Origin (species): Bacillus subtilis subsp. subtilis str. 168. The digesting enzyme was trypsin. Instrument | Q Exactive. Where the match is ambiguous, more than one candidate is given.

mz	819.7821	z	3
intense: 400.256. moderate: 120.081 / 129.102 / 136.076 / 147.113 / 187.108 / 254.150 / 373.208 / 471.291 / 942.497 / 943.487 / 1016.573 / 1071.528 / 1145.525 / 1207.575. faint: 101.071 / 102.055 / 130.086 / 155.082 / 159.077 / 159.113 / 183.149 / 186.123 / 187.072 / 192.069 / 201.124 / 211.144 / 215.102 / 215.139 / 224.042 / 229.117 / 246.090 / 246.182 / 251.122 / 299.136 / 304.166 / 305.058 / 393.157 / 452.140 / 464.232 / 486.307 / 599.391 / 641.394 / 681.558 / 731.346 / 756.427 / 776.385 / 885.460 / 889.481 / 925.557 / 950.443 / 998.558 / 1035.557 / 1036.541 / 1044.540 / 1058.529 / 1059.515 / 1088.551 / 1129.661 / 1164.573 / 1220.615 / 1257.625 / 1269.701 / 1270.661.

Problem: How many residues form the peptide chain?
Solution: The peptide is 25 residues long.

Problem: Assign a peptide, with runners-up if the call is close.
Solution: {"KLLMLTTGGTIASVEGEN(+0.98)GLAPGVK": "99%"}

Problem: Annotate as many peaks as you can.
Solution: 102.055 is E immonium; 129.102 is y1-H2O; 130.086 is y1-NH3; 147.113 is y1; 155.082 is int. PG; 159.077 is int. TG; 159.113 is int. SV-CO; 187.072 is int. EG; 187.108 is int. SV; 201.124 is int. VE-CO; 215.139 is int. LT; 229.117 is int. VE; 246.182 is y2; 254.150 is int. PGV; 373.208 is int. LTTG; 400.256 is y4; 471.291 is y5; 486.307 is b4; 599.391 is b5; 641.394 is y7; 756.427 is y8; 885.460 is y9; 942.497 is y10; 998.558 is b10-H2O; 1016.573 is b10; 1071.528 is y11; 1129.661 is b11; 1257.625 is y13; 1269.701 is b13-H2O

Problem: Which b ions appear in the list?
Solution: b4, b5, b10 and b11.